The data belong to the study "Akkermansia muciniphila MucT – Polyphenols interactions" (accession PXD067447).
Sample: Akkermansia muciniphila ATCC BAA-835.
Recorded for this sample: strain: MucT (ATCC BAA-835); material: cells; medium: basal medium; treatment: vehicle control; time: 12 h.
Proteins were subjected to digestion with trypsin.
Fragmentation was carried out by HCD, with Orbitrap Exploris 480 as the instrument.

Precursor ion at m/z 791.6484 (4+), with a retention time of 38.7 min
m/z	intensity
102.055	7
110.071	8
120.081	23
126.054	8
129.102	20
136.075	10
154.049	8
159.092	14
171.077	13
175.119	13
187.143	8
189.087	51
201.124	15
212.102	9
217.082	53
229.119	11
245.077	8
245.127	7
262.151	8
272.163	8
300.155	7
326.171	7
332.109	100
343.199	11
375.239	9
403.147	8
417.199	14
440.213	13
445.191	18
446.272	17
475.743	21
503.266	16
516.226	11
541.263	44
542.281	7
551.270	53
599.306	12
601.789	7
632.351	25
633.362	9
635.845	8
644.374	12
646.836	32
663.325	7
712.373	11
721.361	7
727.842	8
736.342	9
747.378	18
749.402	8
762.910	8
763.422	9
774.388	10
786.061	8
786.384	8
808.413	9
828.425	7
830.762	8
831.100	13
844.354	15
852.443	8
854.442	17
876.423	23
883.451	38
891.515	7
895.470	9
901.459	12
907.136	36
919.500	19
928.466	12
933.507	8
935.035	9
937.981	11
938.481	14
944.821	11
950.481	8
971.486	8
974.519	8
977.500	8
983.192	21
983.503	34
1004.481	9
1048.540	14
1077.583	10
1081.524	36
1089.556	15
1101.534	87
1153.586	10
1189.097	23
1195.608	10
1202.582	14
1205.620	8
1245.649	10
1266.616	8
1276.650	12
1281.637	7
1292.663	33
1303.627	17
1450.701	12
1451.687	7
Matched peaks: 102.055: imm. E | 120.081: imm. F | 159.092: imm. W | 175.119: y1 | 189.087: a2 | 201.124: internal IS | 217.082: b2 | 229.119: internal DL | 245.077: internal ED | 245.127: y2-NH3 | 262.151: y2 | 272.163: internal LAS | 300.155: internal DLA | 332.109: b3 | 343.199: internal DKV | 375.239: y3 | 417.199: a4 | 445.191: b4 | 446.272: y4 | 516.226: b5 | 551.270: y9++ | 601.789: y10++ | 632.351: y5 | 747.378: y6 | 830.762: y22+++ | 831.100: y22+++ isotope | 854.442: y23+++ | 876.423: y7 | 883.451: y24+++ | 907.136: y25+++ | 944.821: y26+++ | 1004.481: y8 | 1089.556: y19++ | 1101.534: y9 | 1153.586: y20++ | 1189.097: y21++ | 1202.582: y10 | 1245.649: y22++ | 1266.616: b24++ | 1303.627: y11 | 1450.701: y12
Candidate: SEDLASAIAQSAARDKVFTTPQEDWAISR
Estimated confidence: firm, 99%
Modifications: none; Elemental formula: C136H215N39O48; Theoretical neutral mass: 3162.5582 Da; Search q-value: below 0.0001; Protein match: Peptidase M16 domain protein (Amuc_0576, B2UPD6); Position in protein: 384-412; Species: Akkermansia muciniphila; Order taken from the database: S1-E2, S11-V17
Probable co-eluting peptide: HRDKGDLGAMPFEQFADLVAR, charge 3, m/z 791.73; its peaks: 644.374: y6 | 919.500: y8 | 950.481: b9 | 1048.540: y9 | 1081.524: b10 | 1195.608: y10 | 1292.663: y11